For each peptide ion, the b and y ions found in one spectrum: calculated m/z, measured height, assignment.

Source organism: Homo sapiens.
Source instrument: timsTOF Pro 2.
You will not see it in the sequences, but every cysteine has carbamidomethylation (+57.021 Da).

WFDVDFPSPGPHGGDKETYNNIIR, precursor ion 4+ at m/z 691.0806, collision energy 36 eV
288.203 4 y2
334.155 31 b2
396.722 28 y6++
401.287 22 y3
449.182 30 b3
511.767 28 y8++
515.330 16 y4
548.250 18 b4
575.814 27 y9++
629.373 83 y5
663.277 7 b5
690.349 24 y12++
758.879 32 y13++
792.436 22 y6
807.405 28 y14++
810.346 14 b6
835.916 29 y15++
870.394 18 b16++
884.442 18 y16++
893.484 11 y7
907.398 20 b7
927.958 32 y17++
976.485 100 y18++
985.439 23 b18++
1022.527 10 y8
1050.019 27 y19++
1107.532 27 y20++
1148.505 15 b10
1150.621 16 y9
1214.580 21 y22++
1265.648 10 y10
1322.670 14 y11
1379.691 15 y12

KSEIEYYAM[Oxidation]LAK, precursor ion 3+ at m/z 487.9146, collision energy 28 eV
218.150 2 y2
331.234 23 y3
438.220 33 y7++
458.261 11 b4
478.269 26 y4
549.307 100 y5
559.284 17 y9++
566.255 17 b9++
587.304 33 b5
712.370 27 y6
750.367 31 b6
875.433 9 y7
913.430 17 b7
984.467 24 b8
1004.476 8 y8

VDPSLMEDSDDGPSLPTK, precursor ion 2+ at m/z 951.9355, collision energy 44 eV
248.160 25 y2
345.213 54 y3
399.187 62 b4
458.297 61 y4
512.271 100 b5
642.382 25 y6
643.312 42 b6
699.404 11 y7
772.355 15 b7
814.430 35 y8
887.382 50 b8
929.457 21 y9
974.414 23 b9
1016.490 34 y10
1089.440 41 b10
1131.516 52 y11
1204.467 18 b11
1260.559 65 y12
1261.489 20 b12
1391.599 34 y13
1504.684 8 y14

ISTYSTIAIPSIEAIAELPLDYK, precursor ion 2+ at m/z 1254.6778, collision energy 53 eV
302.171 53 b3
425.203 41 y3
465.234 100 b4
538.287 53 y4
552.266 47 b5
635.340 70 y5
653.314 41 b6
748.424 31 y6
766.398 77 b7
837.435 45 b8
877.467 49 y7
948.504 93 y8
950.519 91 b9
1047.572 37 b10
1061.588 30 y9
1132.625 46 y10
1134.604 27 b11
1247.688 50 b12
1558.836 55 y14
1560.852 31 b15

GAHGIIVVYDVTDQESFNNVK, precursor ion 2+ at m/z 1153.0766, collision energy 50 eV
246.181 41 y2
266.125 38 b3
323.146 55 b4
360.224 39 y3
436.230 67 b5
474.267 33 y4
549.314 100 b6
621.336 6 y5
648.383 41 b7
708.367 79 y6
747.451 99 b8
837.410 25 y7
910.515 35 b9
965.469 44 y8
1025.542 25 b10
1080.496 49 y9
1124.610 34 b11
1181.543 37 y10
1280.612 33 y11
1340.684 68 b13
1395.639 12 y12
1558.702 49 y13

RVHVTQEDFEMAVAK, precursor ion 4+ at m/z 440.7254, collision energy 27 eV
218.150 100 y2
361.209 29 b6++
388.255 33 y4
393.236 26 b3
425.730 88 b7++
483.244 79 b8++
492.304 38 b4
519.296 74 y5
556.778 57 b9++
593.352 61 b5
621.299 59 b10++
648.339 44 y6
721.410 45 b6
795.407 70 y7
850.453 24 b7
910.434 36 y8
965.480 49 b8
1112.548 45 b9

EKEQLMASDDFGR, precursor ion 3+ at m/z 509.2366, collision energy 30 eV
258.145 16 b2
379.209 26 y3
387.187 24 b3
494.236 82 y4
515.246 15 b4
609.263 58 y5
628.330 37 b5
696.295 100 y6
759.371 23 b6
767.332 61 y7
898.372 28 y8
917.440 20 b8

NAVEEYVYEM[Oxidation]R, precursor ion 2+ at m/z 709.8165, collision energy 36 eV
285.156 59 b3
414.198 41 b4
451.197 20 y3
543.241 49 b5
614.260 90 y4
706.304 77 b6
713.329 59 y5
805.373 28 b7
876.392 100 y6
1005.435 56 y7
1134.477 63 y8
1233.546 62 y9